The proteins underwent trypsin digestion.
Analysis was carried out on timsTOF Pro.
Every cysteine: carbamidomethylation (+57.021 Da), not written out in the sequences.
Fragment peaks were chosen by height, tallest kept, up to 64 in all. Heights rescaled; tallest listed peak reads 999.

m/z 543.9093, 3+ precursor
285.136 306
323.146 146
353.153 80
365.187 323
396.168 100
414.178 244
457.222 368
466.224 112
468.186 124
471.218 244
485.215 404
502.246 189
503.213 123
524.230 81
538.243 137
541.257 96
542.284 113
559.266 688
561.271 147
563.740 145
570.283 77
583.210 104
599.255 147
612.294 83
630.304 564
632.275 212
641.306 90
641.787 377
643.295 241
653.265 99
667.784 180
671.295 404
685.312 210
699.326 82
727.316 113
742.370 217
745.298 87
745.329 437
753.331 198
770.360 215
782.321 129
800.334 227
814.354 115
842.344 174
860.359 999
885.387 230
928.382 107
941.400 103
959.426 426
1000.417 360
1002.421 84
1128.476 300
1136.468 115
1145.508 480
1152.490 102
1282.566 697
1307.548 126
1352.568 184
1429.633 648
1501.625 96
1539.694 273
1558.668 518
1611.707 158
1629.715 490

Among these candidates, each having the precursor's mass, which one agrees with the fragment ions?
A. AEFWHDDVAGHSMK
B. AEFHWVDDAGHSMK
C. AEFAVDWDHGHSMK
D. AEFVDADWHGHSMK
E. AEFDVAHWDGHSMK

Result: B, AEFHWVDDAGHSMK.

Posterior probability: 99%
Matched peaks:
m/z 860.359: y8
m/z 1282.566: y11
m/z 559.266: y5
m/z 1429.633: y12
m/z 630.304: y6
m/z 1558.668: y13
m/z 1629.715: precursor
m/z 1145.508: y10
m/z 745.329: y7
m/z 959.426: y9
m/z 485.215: b4
m/z 671.295: b5
m/z 641.787: y11 2+
m/z 457.222: a4
m/z 1000.417: b8
m/z 365.187: y3
m/z 285.136: internal-FH
m/z 1128.476: b10
m/z 414.178: internal-EFH
m/z 471.218: internal-FHW
m/z 885.387: b7
m/z 742.370: a6
m/z 770.360: b6
m/z 502.246: y4
m/z 1352.568: b12
m/z 667.784: b12-H2O 2+
m/z 842.344: y8-H2O
m/z 538.243: internal-HWVD
m/z 727.316: y7-H2O
m/z 396.168: internal-EFH-H2O
m/z 541.257: y5-H2O
m/z 612.294: y6-H2O
m/z 570.283: internal-FHWV